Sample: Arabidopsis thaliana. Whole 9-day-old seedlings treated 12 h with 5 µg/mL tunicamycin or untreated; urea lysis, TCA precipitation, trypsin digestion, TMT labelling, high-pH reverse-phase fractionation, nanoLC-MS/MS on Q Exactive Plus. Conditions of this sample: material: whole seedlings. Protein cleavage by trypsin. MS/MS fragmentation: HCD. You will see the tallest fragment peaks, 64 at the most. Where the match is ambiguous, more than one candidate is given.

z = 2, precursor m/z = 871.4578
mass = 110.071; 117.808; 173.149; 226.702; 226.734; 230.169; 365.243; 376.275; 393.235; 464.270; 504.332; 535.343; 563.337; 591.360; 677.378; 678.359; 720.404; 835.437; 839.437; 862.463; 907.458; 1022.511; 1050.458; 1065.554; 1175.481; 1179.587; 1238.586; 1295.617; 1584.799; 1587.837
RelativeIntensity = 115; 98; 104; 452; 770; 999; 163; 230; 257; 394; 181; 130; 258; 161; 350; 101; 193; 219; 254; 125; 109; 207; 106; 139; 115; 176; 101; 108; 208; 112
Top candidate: (+229.16)-YAVNMVDESGAK(+229.16) - secure
PTMs: a TMT 6/10/11-plex tag on the N-terminus and a TMT 6/10/11-plex tag on K12 | Calculated mass: 1740.9122 Da | Share of listed intensity explained: 63% | Observed mass: 1740.901 Da | Order not shown by the fragments: M5-V6
Interpreted peaks: 376.275 = y1, 504.332 = y3, 591.360 = y4, 720.404 = y5, 835.437 = y6, 1065.554 = y8, 1179.587 = y9, 393.235 = b1, 464.270 = b2, 563.337 = b3, 677.378 = b4, 1022.511 = b7, 1238.586 = b9, 1295.617 = b10, 365.243 = a1, 535.343 = a3, 862.463 = prec-H2O^2, 230.169 = tag ion